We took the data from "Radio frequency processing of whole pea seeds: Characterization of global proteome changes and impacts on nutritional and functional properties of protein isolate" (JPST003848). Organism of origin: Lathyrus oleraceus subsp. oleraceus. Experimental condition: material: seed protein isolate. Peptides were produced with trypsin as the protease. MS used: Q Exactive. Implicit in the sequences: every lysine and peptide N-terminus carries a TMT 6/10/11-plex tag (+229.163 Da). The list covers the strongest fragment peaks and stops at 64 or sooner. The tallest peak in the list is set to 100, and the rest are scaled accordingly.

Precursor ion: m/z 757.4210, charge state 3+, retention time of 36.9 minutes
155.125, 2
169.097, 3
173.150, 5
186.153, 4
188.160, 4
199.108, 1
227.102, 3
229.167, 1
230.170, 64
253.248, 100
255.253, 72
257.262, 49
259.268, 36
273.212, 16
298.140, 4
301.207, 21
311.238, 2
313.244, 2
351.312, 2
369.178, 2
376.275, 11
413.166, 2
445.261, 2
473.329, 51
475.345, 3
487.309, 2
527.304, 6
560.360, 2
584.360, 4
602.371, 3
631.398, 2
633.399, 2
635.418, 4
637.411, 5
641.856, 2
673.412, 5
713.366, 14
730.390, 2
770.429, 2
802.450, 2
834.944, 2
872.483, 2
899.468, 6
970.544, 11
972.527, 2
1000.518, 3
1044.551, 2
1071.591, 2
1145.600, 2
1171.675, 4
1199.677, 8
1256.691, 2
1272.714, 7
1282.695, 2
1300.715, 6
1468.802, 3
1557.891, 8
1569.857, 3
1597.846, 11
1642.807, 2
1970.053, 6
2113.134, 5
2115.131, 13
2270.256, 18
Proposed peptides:
  APEADKETPAEAEPK [secure, 99%]
Chemical formula: C91[13C]12H167N20[15N]3O33; Mass error: +0.1 ppm; Matched intensity: 47%; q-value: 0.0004; Protein: Uncharacterized protein (KIW84_070281, A0A9D4VH50); Observed mass: 2269.241 Da; Residues the ladder does not order: P2-E3, A4-D5, K6-E7, P9-A10
Annotation:
  376.275 y1 +K
  473.329 y2 +P
  602.371 y3 +E
  673.412 y4 +A
  802.450 y5 +E
  970.544 y7 +PA
  1071.591 y8 +T
  1557.891 y10 +KE
  872.483 y12²⁺ +AD
  1970.053 y14 +PE
  301.207 b1 +A
  527.304 b3 +PE
  713.366 b5 +AD
  1199.677 b7 +KE
  1300.715 b8 +T
  1468.802 b10 +PA
  1597.846 b11 +E
  834.944 b12²⁺ +A
  899.468 b13²⁺ +E
  584.360 y3-H2O
  1282.695 b8-H2O
  641.856 b8-H2O²⁺
  273.212 a1
  1171.675 a7
  1272.714 a8
  1569.857 a11
  2270.256 precursor
  298.140 int(PEA)
  369.178 int(PAEA)
  413.166 int(PEAD)
  770.429 int(PEADK)
  230.170 intact tag